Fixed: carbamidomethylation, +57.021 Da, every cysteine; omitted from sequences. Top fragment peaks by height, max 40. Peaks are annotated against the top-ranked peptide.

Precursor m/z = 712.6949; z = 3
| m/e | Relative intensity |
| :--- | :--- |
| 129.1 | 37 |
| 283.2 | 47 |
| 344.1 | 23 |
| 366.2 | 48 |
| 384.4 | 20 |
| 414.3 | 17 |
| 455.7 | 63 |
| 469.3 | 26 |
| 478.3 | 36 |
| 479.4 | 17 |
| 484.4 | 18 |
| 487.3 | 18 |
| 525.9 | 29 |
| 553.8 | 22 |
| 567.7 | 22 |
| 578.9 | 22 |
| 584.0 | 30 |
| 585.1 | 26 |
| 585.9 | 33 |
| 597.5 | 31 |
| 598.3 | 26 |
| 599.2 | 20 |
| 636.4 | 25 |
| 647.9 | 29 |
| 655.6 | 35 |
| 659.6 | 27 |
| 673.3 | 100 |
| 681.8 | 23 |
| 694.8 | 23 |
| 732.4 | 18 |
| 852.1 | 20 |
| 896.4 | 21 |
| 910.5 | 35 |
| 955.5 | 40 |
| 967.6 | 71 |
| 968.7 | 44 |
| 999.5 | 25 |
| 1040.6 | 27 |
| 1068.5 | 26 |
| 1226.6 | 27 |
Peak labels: {"b8++": 414.3, "y9++": 455.7, "b9++": 478.3, "y10++": 484.4, "b10-H2O++ or y11-H2O++": 525.9, "y6": 597.5, "y13++": 655.6, "b6": 673.3, "y15++": 732.4, "y9": 910.5, "b9": 955.5, "y10": 967.6, "y10 isotope": 968.7, "y11 or b10": 1068.5, "b12": 1226.6}
Candidates:
1. KVTDTQPGQLTGPTN[+0.9840]GPNGPR [50%]
2. KVTDTQPGQLTGPTNGPN[+0.9840]GPR [30%]
The fragments leave the site open.
Neutral mass: 2135.063 Da

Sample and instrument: The analysed material came from Methylorubrum extorquens PA1. Conditions of this sample: strain: PA1; material: bacterial cells. Peptides were produced with trypsin as the protease. Spectra were acquired by HCD fragmentation; the instrument was Orbitrap Fusion. Low-resolution MS/MS; allow 0.5 m/z on fragment masses.